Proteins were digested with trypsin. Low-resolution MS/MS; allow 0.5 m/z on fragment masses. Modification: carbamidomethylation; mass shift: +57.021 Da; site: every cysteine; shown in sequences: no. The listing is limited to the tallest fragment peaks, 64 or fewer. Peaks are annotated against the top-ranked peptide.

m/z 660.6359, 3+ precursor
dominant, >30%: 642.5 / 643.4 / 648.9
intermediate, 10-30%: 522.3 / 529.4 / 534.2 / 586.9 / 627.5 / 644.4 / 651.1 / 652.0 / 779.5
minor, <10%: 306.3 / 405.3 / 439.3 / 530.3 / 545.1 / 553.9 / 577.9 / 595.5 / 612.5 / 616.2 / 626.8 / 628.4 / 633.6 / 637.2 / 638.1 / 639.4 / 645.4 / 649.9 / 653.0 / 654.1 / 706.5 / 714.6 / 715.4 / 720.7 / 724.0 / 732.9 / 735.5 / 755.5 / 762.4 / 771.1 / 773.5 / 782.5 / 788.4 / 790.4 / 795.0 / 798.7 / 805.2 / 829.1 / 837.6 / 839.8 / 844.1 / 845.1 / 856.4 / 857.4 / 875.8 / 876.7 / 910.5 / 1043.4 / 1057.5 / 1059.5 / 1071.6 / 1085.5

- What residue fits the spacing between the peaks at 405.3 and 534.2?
  The observed gap, 128.9, agrees with the residue mass of glutamate (E), 129.0.

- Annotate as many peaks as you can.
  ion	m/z
b10-H2O++	586.9
y4	534.2
b13-H2O++	779.5
y3	405.3
b14-H2O++	829.1
b12++	724.0
y6	790.4
y2	306.3
b13++	788.4
b7-H2O	856.4
y13++	795.0
y9++	553.9

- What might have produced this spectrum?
  EYVMHITDNSQQEVMR - confident, 99%

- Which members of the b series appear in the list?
  b12 and b13.

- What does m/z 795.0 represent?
  m/z 795.0 corresponds to y13++, i.e. the last 13 residues (MHITDNSQQEVMR), charge 2+.